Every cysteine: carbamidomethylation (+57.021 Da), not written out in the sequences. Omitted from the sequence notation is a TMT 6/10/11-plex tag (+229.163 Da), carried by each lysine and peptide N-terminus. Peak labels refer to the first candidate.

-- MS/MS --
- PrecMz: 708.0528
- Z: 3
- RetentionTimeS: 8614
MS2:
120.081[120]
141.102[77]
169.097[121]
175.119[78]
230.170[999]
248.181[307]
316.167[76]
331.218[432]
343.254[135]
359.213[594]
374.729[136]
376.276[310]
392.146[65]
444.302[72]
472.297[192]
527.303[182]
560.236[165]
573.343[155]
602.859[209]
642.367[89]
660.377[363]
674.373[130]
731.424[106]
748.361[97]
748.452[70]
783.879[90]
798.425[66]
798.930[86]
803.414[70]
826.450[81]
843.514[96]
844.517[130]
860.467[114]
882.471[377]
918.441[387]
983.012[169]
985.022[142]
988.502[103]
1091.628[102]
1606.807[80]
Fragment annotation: 376.276 -> y1, 748.452 -> y4, 374.729 -> y4++, 1091.628 -> y7, 602.859 -> y8++, 660.377 -> y9++, 798.425 -> y11++, 882.471 -> y13++, 359.213 -> b1, 527.303 -> b3, 674.373 -> b4, 803.414 -> b5, 918.441 -> b6, 731.424 -> y4-NH3, 860.467 -> y5-NH3, 141.102 -> PA-CO internal, 169.097 -> PA internal, 316.167 -> PAF internal, 392.146 -> FED internal, 560.236 -> PAFED internal, 120.081 -> Imm-F, 230.170 -> cleaved tag, 798.930 -> y11++ 13C
Assignment: EPAFEDITLESERK
Estimated probability: 99%
Not ruled out: n/a
Mods: only the fixed ones
Molecular formula: C88[13C]8H154N20[15N]2O31
Calculated mass: 2121.1359 Da
Neutral mass: 2121.137 Da
Residues whose order the peaks leave open: P2-A3, T8-E10, S11-R13

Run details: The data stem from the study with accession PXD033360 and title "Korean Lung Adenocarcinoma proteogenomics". The sample analysed here came from Homo sapiens. Enzyme: trypsin. Instrument: Q Exactive (fragmentation by HCD).